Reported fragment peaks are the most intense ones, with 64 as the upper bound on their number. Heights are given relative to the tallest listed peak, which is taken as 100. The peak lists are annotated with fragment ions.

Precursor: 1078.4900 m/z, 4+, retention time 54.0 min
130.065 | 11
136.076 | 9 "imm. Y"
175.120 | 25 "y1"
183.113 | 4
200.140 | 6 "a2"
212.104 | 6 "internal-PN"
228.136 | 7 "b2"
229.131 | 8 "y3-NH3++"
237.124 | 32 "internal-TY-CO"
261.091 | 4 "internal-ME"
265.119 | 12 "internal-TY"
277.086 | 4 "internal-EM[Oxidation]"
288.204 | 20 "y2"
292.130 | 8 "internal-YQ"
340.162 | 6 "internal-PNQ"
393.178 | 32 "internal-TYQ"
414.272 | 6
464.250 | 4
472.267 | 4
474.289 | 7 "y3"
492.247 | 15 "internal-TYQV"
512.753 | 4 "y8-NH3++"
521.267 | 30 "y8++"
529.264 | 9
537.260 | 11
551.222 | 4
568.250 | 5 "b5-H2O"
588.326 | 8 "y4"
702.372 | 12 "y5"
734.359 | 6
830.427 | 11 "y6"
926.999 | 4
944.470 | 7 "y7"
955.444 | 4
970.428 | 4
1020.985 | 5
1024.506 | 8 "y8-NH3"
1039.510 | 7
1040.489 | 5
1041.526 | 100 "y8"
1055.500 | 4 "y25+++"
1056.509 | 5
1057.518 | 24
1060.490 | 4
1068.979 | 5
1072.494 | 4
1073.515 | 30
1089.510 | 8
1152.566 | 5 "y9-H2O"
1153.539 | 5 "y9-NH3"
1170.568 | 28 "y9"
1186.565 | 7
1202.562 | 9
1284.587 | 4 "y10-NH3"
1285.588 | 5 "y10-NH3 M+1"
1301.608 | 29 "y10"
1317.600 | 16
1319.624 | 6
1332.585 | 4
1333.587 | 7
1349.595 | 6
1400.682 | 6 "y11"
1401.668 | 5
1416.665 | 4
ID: LNGWDAITEM[Oxidation]DEHNRPIHTYQVC[Carbamidomethyl]NVMEPNQNNWLR, probability 0.90
Mods: oxidation on M10 and carbamidomethylation on C23
Chemical formula: C184H276N56O59S3
Theoretical neutral mass: 4309.9480 Da
Protein: Ephrin type-A receptor 6 (EPHA6, Q9UF33)
Protein positions: 54-88
Precursor neutral mass: 4309.931 Da
Residues whose order the peaks leave open: L1-N2, G3-M10, D11-N24

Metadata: The sample is from Homo sapiens. Tandem mass spectra were obtained by HCD.